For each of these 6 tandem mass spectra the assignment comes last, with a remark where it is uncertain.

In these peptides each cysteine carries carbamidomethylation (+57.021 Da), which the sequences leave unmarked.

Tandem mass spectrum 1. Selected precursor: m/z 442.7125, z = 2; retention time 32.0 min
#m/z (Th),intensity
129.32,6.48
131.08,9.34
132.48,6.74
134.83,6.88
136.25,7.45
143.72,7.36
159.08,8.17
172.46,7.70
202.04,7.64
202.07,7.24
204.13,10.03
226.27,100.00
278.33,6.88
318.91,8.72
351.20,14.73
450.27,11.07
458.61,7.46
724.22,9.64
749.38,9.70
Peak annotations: 204.13 = y2 +GK, 351.20 = y3 +F, 450.27 = y4 +V, 159.08 = b2 +AS, 131.08 = a2
Best match: ASEM(ox)VFGK
How sure: 0.99
Other candidates: none in contention
Theoretical neutral mass: 883.4110 Da | Mass error: -0.6 ppm

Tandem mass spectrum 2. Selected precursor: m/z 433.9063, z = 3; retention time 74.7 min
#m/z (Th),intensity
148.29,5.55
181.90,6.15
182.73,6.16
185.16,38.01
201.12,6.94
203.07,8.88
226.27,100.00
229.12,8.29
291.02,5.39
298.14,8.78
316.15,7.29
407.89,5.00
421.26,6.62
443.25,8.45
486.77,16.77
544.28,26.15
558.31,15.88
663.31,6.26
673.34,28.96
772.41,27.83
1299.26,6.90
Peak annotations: 421.26 = y3 +FVR, 558.31 = y4 +H, 673.34 = y5 +D, 772.41 = y6 +V, 443.25 = y7^2 +L, 486.77 = y8^2 +S, 544.28 = y9^2 +D, 185.16 = a2, 201.12 = SL internal, 203.07 = DS internal, 229.12 = ID internal, 298.14 = IDS-H2O internal, 316.15 = IDS internal
Best match: VIDSLVDHFVR
How sure: 0.99
Other candidates: none in contention
Theoretical neutral mass: 1298.6983 Da | Mass error: -0.9 ppm

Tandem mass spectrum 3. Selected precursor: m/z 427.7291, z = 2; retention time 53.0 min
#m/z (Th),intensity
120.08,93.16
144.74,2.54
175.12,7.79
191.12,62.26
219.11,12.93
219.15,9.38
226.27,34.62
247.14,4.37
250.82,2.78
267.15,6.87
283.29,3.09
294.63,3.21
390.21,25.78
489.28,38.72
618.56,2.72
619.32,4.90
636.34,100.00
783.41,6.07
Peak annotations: 175.12 = y1 +R, 390.21 = y3 +NT, 489.28 = y4 +V, 636.34 = y5 +F, 783.41 = y6 +F, 219.11 = b2 +AF, 619.32 = y5-NH3, 191.12 = a2, 219.15 = FV-CO internal, 247.14 = FV internal, 120.08 = immonium F
Best match: AFFVNTR
How sure: 0.99
Other candidates: none in contention
Theoretical neutral mass: 853.4446 Da | Mass error: -1.2 ppm

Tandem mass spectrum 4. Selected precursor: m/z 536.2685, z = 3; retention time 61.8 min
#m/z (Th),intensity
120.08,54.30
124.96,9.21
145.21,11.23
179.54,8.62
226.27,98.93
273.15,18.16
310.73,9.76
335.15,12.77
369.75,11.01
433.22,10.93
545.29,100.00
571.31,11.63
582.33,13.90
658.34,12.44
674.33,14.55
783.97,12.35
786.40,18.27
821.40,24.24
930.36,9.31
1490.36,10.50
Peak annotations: 335.15 = y2 +CR, 545.29 = y4 +PL, 273.15 = y4^2, 674.33 = y5 +E, 821.40 = y6 +F, 571.31 = b5, 658.34 = b6 +S, 786.40 = b7 +Q, 120.08 = immonium F
Best match: KEELASQFEPLCR
How sure: 0.99
Other candidates: none in contention
Theoretical neutral mass: 1605.7821 Da | Mass error: +1.0 ppm

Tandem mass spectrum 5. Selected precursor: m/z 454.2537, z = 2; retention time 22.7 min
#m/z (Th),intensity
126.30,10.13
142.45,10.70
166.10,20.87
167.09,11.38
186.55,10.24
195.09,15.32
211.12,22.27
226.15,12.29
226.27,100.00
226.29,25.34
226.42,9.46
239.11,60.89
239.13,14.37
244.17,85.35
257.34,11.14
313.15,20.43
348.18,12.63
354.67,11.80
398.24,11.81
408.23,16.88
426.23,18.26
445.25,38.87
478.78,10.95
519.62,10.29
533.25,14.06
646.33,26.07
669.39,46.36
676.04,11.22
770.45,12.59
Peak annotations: 244.17 = y2 +PK, 669.39 = y7, 770.45 = y8 +T, 239.11 = b2 +HT, 226.15 = y2-H2O, 533.25 = b6-H2O, 646.33 = b7-H2O, 211.12 = a2, 445.25 = parent-H2O^2, 313.15 = PAGS internal, 426.23 = PAGSL internal
Best match: HTPAGSLPK
How sure: 0.90
Other candidates: none in contention
Theoretical neutral mass: 906.4923 Da | Mass error: +0.6 ppm

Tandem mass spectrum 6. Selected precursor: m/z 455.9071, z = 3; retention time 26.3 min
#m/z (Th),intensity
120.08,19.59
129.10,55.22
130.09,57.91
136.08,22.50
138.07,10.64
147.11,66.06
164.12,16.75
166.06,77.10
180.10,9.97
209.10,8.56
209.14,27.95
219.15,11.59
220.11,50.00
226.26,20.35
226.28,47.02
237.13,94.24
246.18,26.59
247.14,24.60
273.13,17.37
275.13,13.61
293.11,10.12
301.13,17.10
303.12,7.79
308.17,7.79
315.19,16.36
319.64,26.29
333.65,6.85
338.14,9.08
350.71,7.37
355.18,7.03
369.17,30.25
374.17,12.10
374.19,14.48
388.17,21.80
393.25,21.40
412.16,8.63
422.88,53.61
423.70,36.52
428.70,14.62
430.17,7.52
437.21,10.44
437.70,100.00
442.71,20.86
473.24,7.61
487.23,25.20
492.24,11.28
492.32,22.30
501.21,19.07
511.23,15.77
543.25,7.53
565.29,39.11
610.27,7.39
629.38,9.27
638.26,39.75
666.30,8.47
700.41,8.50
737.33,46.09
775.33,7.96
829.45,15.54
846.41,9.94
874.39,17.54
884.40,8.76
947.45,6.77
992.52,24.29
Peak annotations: 629.38 = y6, 315.19 = y6^2, 700.41 = y7 +A, 350.71 = y7^2, 565.29 = y10^2 +EYH, 237.13 = b2 +HV, 666.30 = b5 +EYH, 333.65 = b5^2, 737.33 = b6 +A, 369.17 = b6^2, 511.23 = b4-H2O, 209.14 = a2, 412.16 = EYH-H2O internal, 430.17 = EYH internal, 501.21 = EYHA internal, 136.08 = immonium Y
Best match: HVEYHAQLGVGR
How sure: 0.80
Other candidates: none in contention

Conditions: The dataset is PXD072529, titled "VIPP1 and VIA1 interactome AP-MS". The study's record names Synechocystis sp. PCC 6803 and Chlamydomonas reinhardtii. The proteins were cleaved with trypsin. MS/MS fragmentation: HCD.